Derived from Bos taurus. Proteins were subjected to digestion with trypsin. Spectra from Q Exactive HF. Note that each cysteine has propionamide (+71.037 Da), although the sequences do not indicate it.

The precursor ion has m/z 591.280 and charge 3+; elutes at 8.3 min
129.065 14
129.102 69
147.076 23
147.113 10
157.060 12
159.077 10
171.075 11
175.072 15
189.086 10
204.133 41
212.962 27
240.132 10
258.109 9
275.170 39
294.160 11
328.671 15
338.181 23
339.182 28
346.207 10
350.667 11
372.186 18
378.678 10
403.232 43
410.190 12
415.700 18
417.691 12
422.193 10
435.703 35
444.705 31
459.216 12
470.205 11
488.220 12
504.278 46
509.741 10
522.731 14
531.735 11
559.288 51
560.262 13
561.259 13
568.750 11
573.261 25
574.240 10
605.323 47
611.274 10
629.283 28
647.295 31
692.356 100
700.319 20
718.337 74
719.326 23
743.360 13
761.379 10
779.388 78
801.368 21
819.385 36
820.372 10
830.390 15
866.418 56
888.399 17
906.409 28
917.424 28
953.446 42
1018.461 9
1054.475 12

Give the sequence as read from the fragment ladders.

For precursor m/z 591.280 and charge 3+: neutral mass 1770.818 Da.

Reading from the C-terminal end, the y series starts at water plus a proton (19.018):
y1 147.113: +128.095 = K
y2 204.133: +57.020 = G
y3 275.170: +71.037 = A
y4 346.207: +71.037 = A
y5 403.232: +57.025 = G
y6 504.278: +101.046 = T
y7 605.323: +101.045 = T
y8 692.356: +87.033 = S
y9 779.388: +87.032 = S
y10 866.418: +87.030 = S
y11 953.446: +87.028 = S
MH+ exceeds the last y ion by 818.38, corresponding to an unassigned stretch

b ladder from the N-terminus, baseline proton = 1.007:
b 560.262: +559.255 = an unassigned stretch
b 647.295: +87.033 = S
b 718.337: +71.042 = A
b 819.385: +101.048 = T
b 906.409: +87.024 = S

Partial sequence: [559.255]SATSSSSTTGAAGK.

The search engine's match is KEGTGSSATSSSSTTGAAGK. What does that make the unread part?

KEGTGS accounts for the 559.255 gap (calc. 559.260).
Peptide mass: 1770.823 Da (calculated).

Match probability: 99%
Marked peaks: 147.11 -> y(1) +K, 204.13 -> y(2) +G, 275.17 -> y(3) +A, 346.21 -> y(4) +A, 403.23 -> y(5) +G, 504.28 -> y(6) +T, 605.32 -> y(7) +T, 692.36 -> y(8) +S, 779.39 -> y(9) +S, 866.42 -> y(10) +S, 953.45 -> y(11) +S, 560.26 -> b(6), 647.30 -> b(7) +S, 718.34 -> b(8) +A, 819.39 -> b(9) +T, 410.19 -> b(9)^2, 906.41 -> b(10) +S, 129.10 -> y(1)-H2O, 294.16 -> y(7)-H2O^2, 761.38 -> y(9)-H2O, 240.13 -> b(2)-H2O, 629.28 -> b(7)-H2O, 700.32 -> b(8)-H2O, 350.67 -> b(8)-H2O^2, 801.37 -> b(9)-H2O, 888.40 -> b(10)-H2O, 444.71 -> b(10)-H2O^2, 488.22 -> b(11)-H2O^2, 531.74 -> b(12)-H2O^2, 129.07 -> GA internal, 147.08 -> SS-CO internal, 157.06 -> SS-H2O internal, 159.08 -> GT internal, 171.08 -> TS-H2O internal, 175.07 -> SS internal, 189.09 -> TS internal